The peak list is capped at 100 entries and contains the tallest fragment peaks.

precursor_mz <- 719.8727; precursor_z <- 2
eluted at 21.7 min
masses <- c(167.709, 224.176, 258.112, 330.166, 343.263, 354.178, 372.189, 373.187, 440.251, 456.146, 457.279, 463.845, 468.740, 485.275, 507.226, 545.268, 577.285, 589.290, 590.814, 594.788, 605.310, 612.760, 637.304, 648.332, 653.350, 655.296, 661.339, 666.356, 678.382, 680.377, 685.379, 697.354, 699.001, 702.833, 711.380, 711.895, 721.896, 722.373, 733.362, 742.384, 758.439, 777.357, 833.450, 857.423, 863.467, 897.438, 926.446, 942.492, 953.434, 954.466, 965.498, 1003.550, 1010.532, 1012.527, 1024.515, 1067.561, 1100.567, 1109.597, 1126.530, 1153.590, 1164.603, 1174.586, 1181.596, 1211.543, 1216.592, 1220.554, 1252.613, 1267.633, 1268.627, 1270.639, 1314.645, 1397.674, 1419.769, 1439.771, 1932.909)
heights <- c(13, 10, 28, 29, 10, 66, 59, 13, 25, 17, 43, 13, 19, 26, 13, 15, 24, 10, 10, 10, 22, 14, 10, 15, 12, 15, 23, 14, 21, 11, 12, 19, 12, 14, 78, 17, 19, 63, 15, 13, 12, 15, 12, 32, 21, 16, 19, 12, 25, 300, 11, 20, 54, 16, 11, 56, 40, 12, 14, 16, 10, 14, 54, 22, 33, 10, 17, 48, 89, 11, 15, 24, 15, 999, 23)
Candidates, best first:
#1 [Carbamidomethyl]-ISNIPDEYFKR - 85%
Formula: C65H99N17O20 | Theoretical neutral mass: 1437.7252 Da | Precursor error: +3.9 ppm | Backbone bonds with an ion: 6 of 10 | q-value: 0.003 | Source protein: Lumican (LUM, P51884) | Location: 217-227 | Organism: Homo sapiens
Assigned peaks: 354.178 [b3-H2O], 372.189 [b3], 457.279 [a4], 468.740 [y7-H2O 2+], 485.275 [b4], 697.354 [b6], 742.384 [y5], 857.423 [y6], 954.466 [y7], 1067.561 [y8], 1181.596 [y9], 1268.627 [y10]

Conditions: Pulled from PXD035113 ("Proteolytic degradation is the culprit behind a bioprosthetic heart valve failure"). The specimen is from Homo sapiens. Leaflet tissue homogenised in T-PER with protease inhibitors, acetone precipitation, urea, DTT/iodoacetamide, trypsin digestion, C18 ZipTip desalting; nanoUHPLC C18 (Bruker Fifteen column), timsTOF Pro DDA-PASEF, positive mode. Cleaved with trypsin.